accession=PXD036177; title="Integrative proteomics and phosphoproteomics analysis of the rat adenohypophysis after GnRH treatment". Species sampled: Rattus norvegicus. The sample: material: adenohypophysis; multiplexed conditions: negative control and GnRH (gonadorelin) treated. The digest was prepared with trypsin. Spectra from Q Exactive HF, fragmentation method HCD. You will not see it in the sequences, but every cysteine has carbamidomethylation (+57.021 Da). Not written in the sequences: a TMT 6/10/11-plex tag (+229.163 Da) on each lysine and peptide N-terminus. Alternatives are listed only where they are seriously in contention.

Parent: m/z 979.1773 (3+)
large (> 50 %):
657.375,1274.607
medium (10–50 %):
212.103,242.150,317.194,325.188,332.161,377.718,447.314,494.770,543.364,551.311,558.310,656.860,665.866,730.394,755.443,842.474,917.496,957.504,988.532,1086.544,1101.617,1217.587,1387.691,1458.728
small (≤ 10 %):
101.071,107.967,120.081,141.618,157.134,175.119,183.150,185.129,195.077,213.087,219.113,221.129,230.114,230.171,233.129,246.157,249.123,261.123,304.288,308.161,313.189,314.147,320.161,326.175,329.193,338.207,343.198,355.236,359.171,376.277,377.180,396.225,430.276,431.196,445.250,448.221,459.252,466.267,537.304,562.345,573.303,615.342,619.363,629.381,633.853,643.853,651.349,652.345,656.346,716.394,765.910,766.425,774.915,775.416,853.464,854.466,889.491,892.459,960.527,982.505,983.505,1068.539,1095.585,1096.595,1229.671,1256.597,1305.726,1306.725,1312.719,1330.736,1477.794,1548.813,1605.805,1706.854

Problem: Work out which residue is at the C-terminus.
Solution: Arginine (R)

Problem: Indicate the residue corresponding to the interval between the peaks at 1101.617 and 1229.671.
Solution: Delta = 128.054; match: glutamine (Q) (residue mass 128.059).

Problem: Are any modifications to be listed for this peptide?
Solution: No modifications to list.

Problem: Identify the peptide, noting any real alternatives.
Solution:
  EAQVPYALQTFAIGMEDSPDLLAAR (very strong, 99%)

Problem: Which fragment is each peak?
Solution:
m/z 175.119: y1
m/z 246.157: y2
m/z 317.194: y3
m/z 430.276: y4
m/z 543.364: y5
m/z 755.443: y7
m/z 842.474: y8
m/z 957.504: y9
m/z 1086.544: y10
m/z 1217.587: y11
m/z 1274.607: y12
m/z 1387.691: y13
m/z 1458.728: y14
m/z 1605.805: y15
m/z 1706.854: y16
m/z 558.310: b3
m/z 657.375: b4
m/z 917.496: b6
m/z 988.532: b7
m/z 1101.617: b8
m/z 1229.671: b9
m/z 1330.736: b10
m/z 1477.794: b11
m/z 1068.539: y10-H2O
m/z 1256.597: y12-H2O
m/z 1312.719: b10-H2O
m/z 629.381: a4
m/z 157.134: int. AL-CO
m/z 185.129: int. AL
m/z 212.103: int. QT-H2O
m/z 213.087: int. PD
m/z 219.113: int. FA
m/z 221.129: int. TF-CO
m/z 230.114: int. QT
m/z 233.129: int. PY-CO
m/z 242.150: int. LQ
m/z 249.123: int. TF
m/z 261.123: int. PY
m/z 313.189: int. ALQ
m/z 320.161: int. TFA
m/z 325.188: int. QVP
m/z 332.161: int. PYA
m/z 343.198: int. LQT
m/z 359.171: int. QTF-H2O
m/z 377.180: int. QTF
m/z 396.225: int. AQVP
m/z 431.196: int. IGME
m/z 448.221: int. QTFA
m/z 573.303: int. PYALQ
m/z 101.071: imm(Q)
m/z 120.081: imm(F)
m/z 230.171: whole tag

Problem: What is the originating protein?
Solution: Asparagine synthetase [glutamine-hydrolyzing] (Asns, P49088), residues 276 to 300.

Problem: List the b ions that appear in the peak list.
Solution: b3, b4, b6, b7, b8, b9, b10 and b11.